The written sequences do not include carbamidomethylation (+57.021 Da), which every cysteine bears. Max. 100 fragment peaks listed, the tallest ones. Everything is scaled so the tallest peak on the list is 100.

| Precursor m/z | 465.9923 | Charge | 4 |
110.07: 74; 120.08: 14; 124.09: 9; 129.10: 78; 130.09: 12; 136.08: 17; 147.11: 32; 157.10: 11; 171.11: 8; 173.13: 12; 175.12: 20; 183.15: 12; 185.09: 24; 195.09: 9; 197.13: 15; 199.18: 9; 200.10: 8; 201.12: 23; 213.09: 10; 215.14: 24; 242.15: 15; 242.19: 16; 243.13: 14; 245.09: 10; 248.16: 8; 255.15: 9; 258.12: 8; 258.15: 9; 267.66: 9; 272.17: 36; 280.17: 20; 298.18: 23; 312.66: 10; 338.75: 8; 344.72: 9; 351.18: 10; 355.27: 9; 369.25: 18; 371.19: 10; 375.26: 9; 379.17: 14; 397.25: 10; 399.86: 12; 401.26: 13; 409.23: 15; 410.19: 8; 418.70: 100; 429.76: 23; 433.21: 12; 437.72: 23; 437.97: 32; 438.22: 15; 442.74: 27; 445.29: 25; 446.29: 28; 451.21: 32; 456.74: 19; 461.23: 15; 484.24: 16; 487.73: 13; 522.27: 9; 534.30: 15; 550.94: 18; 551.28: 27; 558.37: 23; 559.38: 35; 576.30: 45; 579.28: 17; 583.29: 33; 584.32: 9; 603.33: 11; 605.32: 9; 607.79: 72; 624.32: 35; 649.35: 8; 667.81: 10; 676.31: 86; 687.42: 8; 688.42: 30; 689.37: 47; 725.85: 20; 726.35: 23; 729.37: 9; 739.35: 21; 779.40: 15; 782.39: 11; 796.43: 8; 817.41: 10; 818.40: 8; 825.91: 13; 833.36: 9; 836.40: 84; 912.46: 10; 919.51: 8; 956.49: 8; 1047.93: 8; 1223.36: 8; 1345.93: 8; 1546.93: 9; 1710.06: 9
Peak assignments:
immonium H	110.07
internal-PS-CO	157.10
internal-SL-CO	173.13
y1	175.12
a2	183.15
internal-PS	185.09
internal-HG	195.09
internal-SL	201.12
internal-PD	213.09
y2-NH3	255.15
y2	272.17
b3-H2O	280.17
b3	298.18
y5++	312.66
internal-HGPS	379.17
internal-PSLV	397.25
y3	409.23
y7-NH3++	410.19
y7++	418.70
y16++++	437.72
y16++++ isotope	437.97
y16++++ 2nd isotope	438.22
y12+++	451.21
y13+++	484.24
internal-PSLVH	534.30
y15+++	550.94
y15+++ isotope	551.28
y10++	579.28
y16+++	583.29
y11++	607.79
y5	624.32
y12++	676.31
y13++	725.85
y13++ isotope	726.35
y6	739.35
y14++	782.39
y7-H2O	818.40
y15++	825.91
y7	836.40
Candidates:
1. LPSLVHGPSHPDSQHPR: 99%
Elemental formula: C81H125N27O24; Monoisotopic mass: 1859.9391 Da; Precursor error: +0.5 ppm; Bond coverage: 13 of 16; Order not fixed by the main ion series: P8-H10, S13-Q14

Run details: Experimental condition: run type: standard. Ion dissociation was performed by HCD. Source: synthetic peptides.